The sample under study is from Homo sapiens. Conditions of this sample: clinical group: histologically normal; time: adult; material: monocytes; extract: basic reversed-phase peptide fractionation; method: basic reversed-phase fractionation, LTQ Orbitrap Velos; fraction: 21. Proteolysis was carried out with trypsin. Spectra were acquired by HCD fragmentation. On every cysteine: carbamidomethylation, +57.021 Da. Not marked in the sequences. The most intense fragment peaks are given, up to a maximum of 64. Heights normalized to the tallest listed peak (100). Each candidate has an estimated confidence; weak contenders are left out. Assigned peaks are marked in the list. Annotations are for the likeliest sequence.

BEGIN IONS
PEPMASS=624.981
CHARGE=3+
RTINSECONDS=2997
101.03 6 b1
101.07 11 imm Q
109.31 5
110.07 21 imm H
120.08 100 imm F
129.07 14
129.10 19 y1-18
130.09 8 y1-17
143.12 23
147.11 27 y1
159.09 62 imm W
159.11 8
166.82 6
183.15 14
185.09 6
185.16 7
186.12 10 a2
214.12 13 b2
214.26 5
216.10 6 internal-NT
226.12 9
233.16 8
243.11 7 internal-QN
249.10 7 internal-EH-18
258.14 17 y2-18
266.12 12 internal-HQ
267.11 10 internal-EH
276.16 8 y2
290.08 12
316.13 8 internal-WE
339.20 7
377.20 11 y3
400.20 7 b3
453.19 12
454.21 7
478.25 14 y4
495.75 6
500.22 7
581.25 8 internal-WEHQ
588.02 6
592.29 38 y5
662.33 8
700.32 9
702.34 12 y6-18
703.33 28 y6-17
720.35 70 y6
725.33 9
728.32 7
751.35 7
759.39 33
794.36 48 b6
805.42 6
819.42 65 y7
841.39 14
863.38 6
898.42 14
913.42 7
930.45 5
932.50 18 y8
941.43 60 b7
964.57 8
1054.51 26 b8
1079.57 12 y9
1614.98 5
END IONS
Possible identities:
- (+43.01)-GIWEHQFLVQNTTEK 99%
PTMs: carbamylation on the N-terminus
Elemental formula: C84H125N23O26
Theoretical neutral mass: 1871.9166 Da
Explained intensity: 72%
Protein's organism: Homo sapiens
Precursor neutral mass: 1871.921 Da
Order not shown by the fragments: E4-Q6